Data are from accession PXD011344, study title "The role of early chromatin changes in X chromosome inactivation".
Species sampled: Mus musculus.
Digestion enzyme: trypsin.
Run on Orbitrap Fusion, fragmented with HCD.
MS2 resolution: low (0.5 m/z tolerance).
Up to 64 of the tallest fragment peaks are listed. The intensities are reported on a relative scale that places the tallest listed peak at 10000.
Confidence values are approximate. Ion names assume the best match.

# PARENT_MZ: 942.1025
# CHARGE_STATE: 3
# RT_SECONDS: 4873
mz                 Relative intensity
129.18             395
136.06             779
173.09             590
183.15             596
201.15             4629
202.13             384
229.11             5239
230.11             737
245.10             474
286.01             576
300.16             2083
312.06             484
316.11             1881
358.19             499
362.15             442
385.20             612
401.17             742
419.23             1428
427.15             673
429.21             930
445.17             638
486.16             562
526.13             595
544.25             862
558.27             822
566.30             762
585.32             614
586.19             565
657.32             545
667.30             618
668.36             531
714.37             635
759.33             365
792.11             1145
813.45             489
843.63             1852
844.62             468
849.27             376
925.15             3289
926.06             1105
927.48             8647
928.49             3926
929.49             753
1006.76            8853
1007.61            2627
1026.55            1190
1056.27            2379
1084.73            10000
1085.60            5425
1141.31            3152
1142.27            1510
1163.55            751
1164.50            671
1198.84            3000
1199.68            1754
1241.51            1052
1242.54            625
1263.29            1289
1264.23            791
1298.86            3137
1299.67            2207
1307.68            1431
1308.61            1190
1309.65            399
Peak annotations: 362.15 y4 | 419.23 y5 | 566.30 y6 | 667.30 y7 | 927.48 y9 | 1026.55 y10 | 1163.55 y11 | 1307.68 y13 | 792.11 y15 2+ | 843.63 y16 2+ | 925.15 y17 2+ | 1006.76 y18 2+ | 1056.27 y19 2+ | 1084.73 y20 2+ | 1141.31 y21 2+ | 1198.84 y22 2+ | 1263.29 y23 2+ | 1298.86 y24 2+ | 229.11 b2 | 300.16 b3 | 429.21 b4 | 544.25 b5 | 657.32 b6 | 714.37 b7 | 813.45 b8 | 759.33 b13 2+ | 129.18 y1-H2O | 526.13 b5-H2O | 201.15 a2 | 136.06 imm(Y) | 928.49 y9 iso1 | 1164.50 y11 iso1 | 1308.61 y13 iso1
Leading candidate: VEAEDLGVYYCFQGSHVPYTFGGGTK
Chance of being right: 0.99
Mods: none; Calculated monoisotopic mass: 2823.2850 Da; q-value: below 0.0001; Stretches of unproven order: V1-E2, F12-Q13, G14-S15, P18-Y19, G23-K26